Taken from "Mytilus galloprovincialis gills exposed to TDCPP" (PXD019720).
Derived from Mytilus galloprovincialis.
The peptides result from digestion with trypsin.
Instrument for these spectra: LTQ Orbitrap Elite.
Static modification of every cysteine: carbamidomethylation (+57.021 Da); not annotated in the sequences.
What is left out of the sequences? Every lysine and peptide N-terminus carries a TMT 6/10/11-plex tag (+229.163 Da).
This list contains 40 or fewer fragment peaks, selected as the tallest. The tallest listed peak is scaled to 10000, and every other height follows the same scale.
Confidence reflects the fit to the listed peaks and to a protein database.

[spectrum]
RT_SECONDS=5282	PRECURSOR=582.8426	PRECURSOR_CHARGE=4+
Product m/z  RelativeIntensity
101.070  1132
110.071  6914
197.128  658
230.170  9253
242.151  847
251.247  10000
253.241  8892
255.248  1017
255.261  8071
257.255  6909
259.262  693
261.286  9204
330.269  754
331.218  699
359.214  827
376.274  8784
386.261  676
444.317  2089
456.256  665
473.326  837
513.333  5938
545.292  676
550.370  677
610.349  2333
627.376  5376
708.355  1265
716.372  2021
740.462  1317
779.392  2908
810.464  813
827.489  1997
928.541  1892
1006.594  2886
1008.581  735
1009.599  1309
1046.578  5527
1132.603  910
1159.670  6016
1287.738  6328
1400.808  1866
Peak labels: 376.274 y1 +K, 513.333 y2 +H, 627.376 y3 +N, 740.462 y4 +L, 827.489 y5 +S, 928.541 y6 +T, 359.214 b1 +E, 1046.578 b5, 1159.670 b6 +L, 1287.738 b7 +Q, 1400.808 b8 +L, 610.349 y3-NH3, 810.464 y5-NH3, 456.256 y6-NH3²⁺, 331.218 a1, 242.151 internal-LQ, 101.070 Q immonium, 110.071 H immonium, 230.170 tag ion
Candidate: EKSNELQLTSLNHK, near certain
Modifications: only the fixed ones
Calculated monoisotopic mass: 2327.3417 Da
Precursor mass error: -0.2 ppm
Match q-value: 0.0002
Organism: Mytilus galloprovincialis
Observed mass: 2327.341 Da